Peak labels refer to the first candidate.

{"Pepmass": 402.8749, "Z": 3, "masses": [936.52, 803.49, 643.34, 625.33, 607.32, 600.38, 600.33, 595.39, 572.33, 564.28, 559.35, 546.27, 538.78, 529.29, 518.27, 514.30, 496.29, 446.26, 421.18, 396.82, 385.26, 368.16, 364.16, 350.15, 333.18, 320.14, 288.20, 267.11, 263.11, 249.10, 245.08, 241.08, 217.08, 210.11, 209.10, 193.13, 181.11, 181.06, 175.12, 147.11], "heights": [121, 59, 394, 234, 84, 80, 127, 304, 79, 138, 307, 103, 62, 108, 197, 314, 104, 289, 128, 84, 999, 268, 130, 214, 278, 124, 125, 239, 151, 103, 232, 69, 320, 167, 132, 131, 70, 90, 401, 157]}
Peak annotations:
385.26	y(3)
175.12	y(1)
643.34	y(5)
514.30	y(4)
368.16	b(3)
267.11	b(2)
625.33	y(5)-H2O
350.15	b(3)-H2O
564.28	b(5)
193.13	y(3)++
288.20	y(2)
496.29	y(4)-H2O
546.27	b(5)-H2O
249.10	b(2)-H2O
First choice: EHTPVEEPLR (confidence 0.99)
Mods: none | Monoisotopic mass: 1205.6041 Da | Mass error: -1.0 ppm | Explained intensity: 49% | Protein match: Calmodulin-regulated spectrin-associated protein 1 (Camsap1, A2AHC3) | Location: 1200-1209 | Observed mass: 1205.603 Da

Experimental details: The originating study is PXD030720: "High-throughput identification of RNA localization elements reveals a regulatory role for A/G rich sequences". Organism of origin: Mus musculus. The sample: material: RNA pull-down eluate from differentiated neuronal cell lysate; extract: desthiobiotinylated RNA affinity purification. The protease here was trypsin. The instrument was Q Exactive HF. Fragment peaks have been charge-reduced to 1+ wherever their charge could be determined.